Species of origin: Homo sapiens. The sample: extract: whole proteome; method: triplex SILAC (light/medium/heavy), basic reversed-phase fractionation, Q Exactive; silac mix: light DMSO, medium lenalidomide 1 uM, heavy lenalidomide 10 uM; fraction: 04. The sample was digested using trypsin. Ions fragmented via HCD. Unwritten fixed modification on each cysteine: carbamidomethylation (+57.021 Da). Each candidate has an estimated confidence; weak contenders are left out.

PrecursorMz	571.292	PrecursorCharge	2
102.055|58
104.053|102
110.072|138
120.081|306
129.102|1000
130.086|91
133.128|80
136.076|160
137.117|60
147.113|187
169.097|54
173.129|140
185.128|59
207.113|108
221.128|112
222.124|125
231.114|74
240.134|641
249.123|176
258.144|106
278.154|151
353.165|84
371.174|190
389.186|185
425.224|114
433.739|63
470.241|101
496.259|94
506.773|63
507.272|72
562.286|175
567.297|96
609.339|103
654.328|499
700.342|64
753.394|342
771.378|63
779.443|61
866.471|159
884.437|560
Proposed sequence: EKMVSAAFMK, probability 0.99
Modifications: none
Share of listed intensity explained: 73%
Bond coverage: 9 of 9
Fragment annotation:
102.055 a(1)
104.053 M immonium
120.081 F immonium
129.102 y(1)-H2O
130.086 y(1)-NH3
147.113 y(1)
240.134 b(2)-H2O
258.144 b(2)
278.154 y(2)
371.174 b(3)-H2O
389.186 b(3)
425.224 y(3)
470.241 b(4)-H2O
496.259 y(4)
506.773 y(9)++
507.272 y(9)++ M+1
562.286 prec-H2O++
567.297 y(5)
654.328 y(6)
753.394 y(7)
884.437 y(8)